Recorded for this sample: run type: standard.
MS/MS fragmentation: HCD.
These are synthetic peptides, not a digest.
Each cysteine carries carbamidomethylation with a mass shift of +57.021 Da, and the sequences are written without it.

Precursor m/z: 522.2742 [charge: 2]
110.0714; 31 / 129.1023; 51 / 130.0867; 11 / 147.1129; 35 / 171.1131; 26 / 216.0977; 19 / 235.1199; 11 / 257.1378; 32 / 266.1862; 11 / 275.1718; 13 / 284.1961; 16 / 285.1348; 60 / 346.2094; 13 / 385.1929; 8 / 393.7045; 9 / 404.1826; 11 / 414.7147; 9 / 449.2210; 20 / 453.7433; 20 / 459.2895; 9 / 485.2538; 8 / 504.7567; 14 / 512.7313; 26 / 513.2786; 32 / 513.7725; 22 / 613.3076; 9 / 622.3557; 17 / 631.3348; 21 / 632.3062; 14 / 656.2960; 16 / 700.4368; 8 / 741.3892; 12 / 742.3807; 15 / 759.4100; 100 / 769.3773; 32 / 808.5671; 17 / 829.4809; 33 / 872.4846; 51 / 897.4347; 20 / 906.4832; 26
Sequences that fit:
1) HFHSFIQK [99%]
Modified residues: none; Chemical formula: C50H70N14O11; Calculated mass: 1042.5348 Da; Error: -1.0 ppm; Bonds covered: 6 of 7; Observed mass: 1042.534 Da
Interpreted peaks:
110.0714; 31 immonium H / 129.1023; 51 y1-H2O+ / 130.0867; 11 y1-NH3+ / 147.1129; 35 y1+ / 171.1131; 26 ? / 216.0977; 19 ? / 235.1199; 11 ? / 257.1378; 32 a2+ / 266.1862; 11 ? / 275.1718; 13 y2+ / 284.1961; 16 ? / 285.1348; 60 b2+ / 346.2094; 13 ? / 385.1929; 8 b6++ / 393.7045; 9 ? / 404.1826; 11 b3-H2O+ / 414.7147; 9 ? / 449.2210; 20 b7++ / 453.7433; 20 y7++ / 459.2895; 9 ? / 485.2538; 8 HSFI internal / 504.7567; 14 ? / 512.7313; 26 ? / 513.2786; 32 ? / 513.7725; 22 ? / 613.3076; 9 ? / 622.3557; 17 y5+ / 631.3348; 21 ? / 632.3062; 14 ? / 656.2960; 16 b5+ / 700.4368; 8 ? / 741.3892; 12 ? / 742.3807; 15 y6-NH3+ / 759.4100; 100 y6+ / 769.3773; 32 b6+ / 808.5671; 17 ? / 829.4809; 33 ? / 872.4846; 51 ? / 897.4347; 20 b7+ / 906.4832; 26 y7+